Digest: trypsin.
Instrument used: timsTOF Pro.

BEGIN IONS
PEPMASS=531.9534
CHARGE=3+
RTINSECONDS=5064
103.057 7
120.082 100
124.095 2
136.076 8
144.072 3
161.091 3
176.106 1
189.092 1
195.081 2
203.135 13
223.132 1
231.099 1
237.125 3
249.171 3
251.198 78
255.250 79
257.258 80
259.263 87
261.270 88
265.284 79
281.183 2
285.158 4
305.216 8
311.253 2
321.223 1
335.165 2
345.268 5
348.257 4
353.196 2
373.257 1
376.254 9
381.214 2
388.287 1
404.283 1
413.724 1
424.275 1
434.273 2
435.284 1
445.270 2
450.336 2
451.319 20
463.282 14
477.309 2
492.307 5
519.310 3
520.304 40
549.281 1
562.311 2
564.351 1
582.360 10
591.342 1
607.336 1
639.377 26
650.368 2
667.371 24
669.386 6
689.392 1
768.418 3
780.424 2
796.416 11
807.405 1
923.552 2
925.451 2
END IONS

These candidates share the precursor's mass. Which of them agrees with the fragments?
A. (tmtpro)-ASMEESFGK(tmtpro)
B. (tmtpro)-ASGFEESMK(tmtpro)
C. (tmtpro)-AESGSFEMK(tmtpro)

Candidate B. A count of matched b and y ions gives 3 for A, 9 for B and 3 for C.

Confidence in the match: 99%
Annotated peaks:
120.082: Imm-F
305.216: tag ion
348.257: a1
376.254: b1
435.284: a2
445.270: b2-H2O
451.319: y1
463.282: b2
492.307: a3
520.304: b3
564.351: y2-H2O
582.360: y2
639.377: a4
667.371: b4
669.386: y3
768.418: a5
780.424: y4-H2O
796.416: b5
925.451: b6